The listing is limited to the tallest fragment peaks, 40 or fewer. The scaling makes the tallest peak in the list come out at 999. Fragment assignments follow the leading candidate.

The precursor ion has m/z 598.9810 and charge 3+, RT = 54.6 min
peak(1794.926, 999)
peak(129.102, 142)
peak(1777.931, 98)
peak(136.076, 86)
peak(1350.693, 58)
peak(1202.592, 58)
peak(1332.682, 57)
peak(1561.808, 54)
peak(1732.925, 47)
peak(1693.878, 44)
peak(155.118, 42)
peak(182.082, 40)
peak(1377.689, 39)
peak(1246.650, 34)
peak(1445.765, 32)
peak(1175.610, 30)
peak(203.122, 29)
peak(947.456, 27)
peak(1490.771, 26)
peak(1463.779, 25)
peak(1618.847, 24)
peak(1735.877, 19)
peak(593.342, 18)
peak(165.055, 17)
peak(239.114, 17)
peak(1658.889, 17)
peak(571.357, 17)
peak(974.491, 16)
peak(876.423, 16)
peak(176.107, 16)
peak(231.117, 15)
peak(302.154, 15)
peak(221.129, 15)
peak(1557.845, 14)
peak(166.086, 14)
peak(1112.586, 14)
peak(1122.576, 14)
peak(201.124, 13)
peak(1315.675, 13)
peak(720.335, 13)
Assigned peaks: 593.342 is y5; 1202.592 is b10; 1315.675 is b11 +L; 1618.847 is b13 +FR; 876.423 is y8-NH3; 1794.926 is precursor
Ranking: {"RARFEELNADLFRGT": "toss-up, 60%"}
Observed mass: 1793.921 Da
Likely interfering peptide: HTGSWIGLRNLDLKGE, charge 3, m/z 599.32; its peaks: 239.114 is b2; 1122.576 is b10; 1350.693 is b12; 1463.779 is b13; 1557.845 is y14; 1658.889 is y15

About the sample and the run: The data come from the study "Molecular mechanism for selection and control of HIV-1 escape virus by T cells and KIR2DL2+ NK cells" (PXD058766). Organisms in this study: Homo sapiens and Human immunodeficiency virus 1. Experimental condition: strain: CD4.221-C*12:02; material: B lymphoblastoid cells; treatment: HIV-1 NL4-3 PolV472A infection; genotype: virus Pol V472A mutant; time: 3 days post infection; extract: HLA class I peptides (W6/32 immunoprecipitation); fraction: even fraction pool. Measurement was carried out with no protease digestion. Instrument = Q Exactive HF.